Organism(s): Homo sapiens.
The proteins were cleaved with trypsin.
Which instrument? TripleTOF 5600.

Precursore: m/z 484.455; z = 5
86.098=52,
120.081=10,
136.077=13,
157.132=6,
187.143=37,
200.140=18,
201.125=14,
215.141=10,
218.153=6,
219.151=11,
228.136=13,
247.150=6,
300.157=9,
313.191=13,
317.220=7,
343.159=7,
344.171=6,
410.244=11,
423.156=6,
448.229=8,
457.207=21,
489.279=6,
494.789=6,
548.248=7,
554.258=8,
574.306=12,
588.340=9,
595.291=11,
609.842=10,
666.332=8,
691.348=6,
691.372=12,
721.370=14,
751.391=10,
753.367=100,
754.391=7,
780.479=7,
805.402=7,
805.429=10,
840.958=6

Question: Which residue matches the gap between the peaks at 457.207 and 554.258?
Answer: The match is proline (P): gap 97.051, residue mass 97.053.

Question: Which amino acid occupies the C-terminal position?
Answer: Lysine, symbol K.

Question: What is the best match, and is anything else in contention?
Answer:
1) NIDNPALADIYTEHAHQVVVAK - 0.99

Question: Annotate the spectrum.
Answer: 218.15 y2+ +AK, 317.22 y3+ +V, 780.48 y7+, 494.79 y9++ +HA, 609.84 y11++ +TE, 691.37 y12++ +Y, 805.43 y14++ +DI, 840.96 y15++ +A, 228.14 b2+ +NI, 343.16 b3+ +D, 457.21 b4+ +N, 554.26 b5+ +P, 201.13 y2-NH3+, 721.37 b7-NH3+, 200.14 a2+, 300.16 int(LAD), 86.10 imm(L/I), 136.08 imm(Y)

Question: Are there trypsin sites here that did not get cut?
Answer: Count: 0.

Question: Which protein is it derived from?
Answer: WD repeat-containing protein 1 (WDR1, O75083), residues 44 to 65.